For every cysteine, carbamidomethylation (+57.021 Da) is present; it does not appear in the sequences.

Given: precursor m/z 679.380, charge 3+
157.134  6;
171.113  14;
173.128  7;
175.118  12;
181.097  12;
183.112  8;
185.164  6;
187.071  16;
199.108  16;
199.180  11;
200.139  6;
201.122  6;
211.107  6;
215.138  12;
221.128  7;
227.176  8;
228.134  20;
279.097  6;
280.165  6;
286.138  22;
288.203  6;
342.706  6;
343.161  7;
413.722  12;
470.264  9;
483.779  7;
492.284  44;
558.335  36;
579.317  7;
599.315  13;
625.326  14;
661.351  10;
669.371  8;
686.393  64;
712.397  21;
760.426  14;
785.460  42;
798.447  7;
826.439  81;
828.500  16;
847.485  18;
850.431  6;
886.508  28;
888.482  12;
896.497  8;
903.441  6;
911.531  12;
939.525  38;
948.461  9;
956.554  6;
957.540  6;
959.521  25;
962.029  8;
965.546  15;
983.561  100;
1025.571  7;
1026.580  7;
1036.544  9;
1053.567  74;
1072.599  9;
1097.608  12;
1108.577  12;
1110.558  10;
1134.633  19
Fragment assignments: 175.118 y1+, 288.203 y2+, 558.335 y5+, 686.393 y6+, 785.460 y7+, 886.508 y8+, 983.561 y9+, 492.284 y9++, 1097.608 y10+, 599.315 b5+, 712.397 b6+, 826.439 b7+, 413.722 b7++, 939.525 b8+, 1053.567 b9+, 669.371 y6-NH3+, 965.546 y9-H2O+, 1036.544 b9-NH3+, 157.134 a2+, 798.447 a7+, 911.531 a8+, 1025.571 a9+, 171.113 int(PT-CO), 173.128 int(TV-CO), 181.097 int(PT-H2O), 183.112 int(TV-H2O), 199.108 int(PT), 200.139 int(LN-CO), 201.122 int(TV), 228.134 int(LN), 1026.580 a9+ iso1
Sequence: AIREELNLNPTVQGNVIR
Conf.: very high
Formula: C87H150N28O28
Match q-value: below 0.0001
Order not fixed by the main ion series: A1-E5, G14-V16

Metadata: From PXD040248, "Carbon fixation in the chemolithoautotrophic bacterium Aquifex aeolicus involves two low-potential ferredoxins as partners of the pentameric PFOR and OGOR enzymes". Biological source: Aquifex aeolicus. Digestion was done with trypsin. Acquired on Q Exactive with HCD.